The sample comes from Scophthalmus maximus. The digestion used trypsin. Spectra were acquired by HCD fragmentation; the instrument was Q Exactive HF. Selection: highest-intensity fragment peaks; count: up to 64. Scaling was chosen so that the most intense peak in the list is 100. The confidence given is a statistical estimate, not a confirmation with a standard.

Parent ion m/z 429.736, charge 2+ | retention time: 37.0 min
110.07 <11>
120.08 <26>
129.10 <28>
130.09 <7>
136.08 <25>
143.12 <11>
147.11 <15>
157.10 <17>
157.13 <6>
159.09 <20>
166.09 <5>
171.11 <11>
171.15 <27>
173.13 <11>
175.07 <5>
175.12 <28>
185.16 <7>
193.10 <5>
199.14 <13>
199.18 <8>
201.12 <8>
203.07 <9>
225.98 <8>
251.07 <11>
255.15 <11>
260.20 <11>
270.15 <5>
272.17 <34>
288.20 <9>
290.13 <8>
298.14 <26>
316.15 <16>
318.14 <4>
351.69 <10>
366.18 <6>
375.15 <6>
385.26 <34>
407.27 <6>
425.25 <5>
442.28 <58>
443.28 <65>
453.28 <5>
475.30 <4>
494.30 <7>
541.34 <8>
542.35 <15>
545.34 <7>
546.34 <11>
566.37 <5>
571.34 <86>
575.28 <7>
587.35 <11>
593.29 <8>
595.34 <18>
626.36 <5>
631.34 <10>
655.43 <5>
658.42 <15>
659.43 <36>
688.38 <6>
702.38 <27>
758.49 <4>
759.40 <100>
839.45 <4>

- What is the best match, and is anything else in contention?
  #1 VGMWIPR: 0.99

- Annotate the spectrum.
  y6 at 759.40; y4 at 571.34; y2 at 272.17; y3 at 385.26; a2 at 129.10; y1 at 175.12; y5 at 702.38; immonium W at 159.09; b2 at 157.10; y2-17 at 255.15; y5^2 at 351.69; internal GMW at 375.15

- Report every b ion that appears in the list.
  b2.

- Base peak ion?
  The signal at m/z 759.40 corresponds to y6, namely the last 6 residues (GMWIPR), charge 1+.